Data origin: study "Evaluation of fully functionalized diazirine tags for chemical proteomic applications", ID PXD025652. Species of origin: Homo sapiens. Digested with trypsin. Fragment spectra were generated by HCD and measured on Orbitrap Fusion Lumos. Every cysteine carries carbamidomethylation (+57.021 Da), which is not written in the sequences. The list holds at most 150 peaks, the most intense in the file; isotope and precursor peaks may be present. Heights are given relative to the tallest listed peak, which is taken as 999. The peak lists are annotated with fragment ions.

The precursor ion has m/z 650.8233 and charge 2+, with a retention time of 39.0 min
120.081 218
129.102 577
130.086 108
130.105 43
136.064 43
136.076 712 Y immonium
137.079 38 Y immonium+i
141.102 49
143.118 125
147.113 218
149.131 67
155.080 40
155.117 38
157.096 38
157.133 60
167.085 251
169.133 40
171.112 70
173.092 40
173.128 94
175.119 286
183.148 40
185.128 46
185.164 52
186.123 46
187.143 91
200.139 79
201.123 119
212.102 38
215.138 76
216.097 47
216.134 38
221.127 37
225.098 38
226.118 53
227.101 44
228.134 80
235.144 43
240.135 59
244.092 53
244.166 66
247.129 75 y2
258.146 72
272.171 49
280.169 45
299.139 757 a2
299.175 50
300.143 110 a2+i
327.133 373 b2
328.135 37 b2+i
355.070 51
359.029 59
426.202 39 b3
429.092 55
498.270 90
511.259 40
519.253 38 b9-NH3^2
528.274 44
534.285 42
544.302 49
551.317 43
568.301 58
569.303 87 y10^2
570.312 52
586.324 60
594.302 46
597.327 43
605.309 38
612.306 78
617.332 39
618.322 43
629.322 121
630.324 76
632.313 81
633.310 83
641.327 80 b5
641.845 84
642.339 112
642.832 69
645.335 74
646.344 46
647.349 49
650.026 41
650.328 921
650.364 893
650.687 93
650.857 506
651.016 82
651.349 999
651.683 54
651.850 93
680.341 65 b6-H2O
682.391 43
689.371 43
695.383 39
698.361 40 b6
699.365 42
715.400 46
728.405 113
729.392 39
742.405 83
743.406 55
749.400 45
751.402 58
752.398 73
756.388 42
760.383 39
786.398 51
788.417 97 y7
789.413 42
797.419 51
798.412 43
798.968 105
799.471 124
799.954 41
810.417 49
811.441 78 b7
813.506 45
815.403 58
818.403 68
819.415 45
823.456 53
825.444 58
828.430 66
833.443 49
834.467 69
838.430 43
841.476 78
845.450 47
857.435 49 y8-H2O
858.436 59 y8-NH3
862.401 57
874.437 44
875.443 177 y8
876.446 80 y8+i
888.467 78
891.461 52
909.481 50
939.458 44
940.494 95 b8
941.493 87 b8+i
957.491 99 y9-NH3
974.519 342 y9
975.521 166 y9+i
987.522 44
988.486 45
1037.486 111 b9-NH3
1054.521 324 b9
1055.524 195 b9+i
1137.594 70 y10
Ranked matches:
* YYVSKGLENID (prob. 0.99)
Calculated monoisotopic mass: 1299.6347 Da; Intensity explained: 28%; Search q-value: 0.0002; From protein: NADH dehydrogenase [ubiquinone] 1 alpha subcomplex subunit 1 (NDUFA1, O15239); Position in protein: 60-70; Neutral mass: 1299.632 Da; Order not fixed by the main ion series: I10-D11